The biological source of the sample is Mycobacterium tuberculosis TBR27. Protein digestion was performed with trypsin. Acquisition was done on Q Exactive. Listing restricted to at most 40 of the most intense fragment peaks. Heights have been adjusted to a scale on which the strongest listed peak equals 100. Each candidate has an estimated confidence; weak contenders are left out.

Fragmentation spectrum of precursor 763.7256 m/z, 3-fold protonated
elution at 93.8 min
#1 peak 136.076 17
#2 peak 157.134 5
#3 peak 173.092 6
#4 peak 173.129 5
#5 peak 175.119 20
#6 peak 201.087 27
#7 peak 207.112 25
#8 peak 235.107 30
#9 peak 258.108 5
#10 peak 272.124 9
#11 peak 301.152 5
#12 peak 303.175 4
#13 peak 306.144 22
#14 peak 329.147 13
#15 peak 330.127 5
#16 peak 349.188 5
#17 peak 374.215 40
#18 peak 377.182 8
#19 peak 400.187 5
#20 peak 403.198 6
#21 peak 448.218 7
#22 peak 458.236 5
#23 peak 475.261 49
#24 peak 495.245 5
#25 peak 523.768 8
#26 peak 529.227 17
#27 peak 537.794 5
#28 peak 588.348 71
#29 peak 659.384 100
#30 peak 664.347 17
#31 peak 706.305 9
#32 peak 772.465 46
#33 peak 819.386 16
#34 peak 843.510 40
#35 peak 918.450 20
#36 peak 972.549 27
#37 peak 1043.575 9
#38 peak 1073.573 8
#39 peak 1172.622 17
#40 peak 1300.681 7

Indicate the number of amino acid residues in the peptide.
The peptide is 23 residues long.

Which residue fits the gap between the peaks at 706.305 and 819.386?
They sit 113.081 apart, and that matches leucine or isoleucine (L/I) (residue mass 113.084).

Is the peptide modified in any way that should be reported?
No, none to report.

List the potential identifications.
AYAAAEELVAGAEAEALALTAQR
Est. probability: 99%
Close rivals: none in contention

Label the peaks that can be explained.
immonium Y 136.076
TA internal 173.092
y1 175.119
AE internal 201.087
a2 207.112
b2 235.107
GAE internal 258.108
AAE internal 272.124
TAQ internal 301.152
y2 303.175
b3 306.144
AGAE internal 329.147
AEE internal 330.127
a4 349.188
y3 374.215
b4 377.182
b5 448.218
y4-NH3 458.236
y4 475.261
y5 588.348
y6 659.384
b7 706.305
y7 772.465
b8 819.386
y8 843.510
b9 918.450
y9 972.549
y10 1043.575
y11 1172.622
y13 1300.681

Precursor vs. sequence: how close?
Theoretical m/z 763.7289; mass error -4.3 ppm.

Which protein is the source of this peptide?
DNA polymerase III subunit delta' (dnaX, A0A655IFJ3), residues 246 to 268 (not unique: other genes encoding it, 4).

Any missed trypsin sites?
None.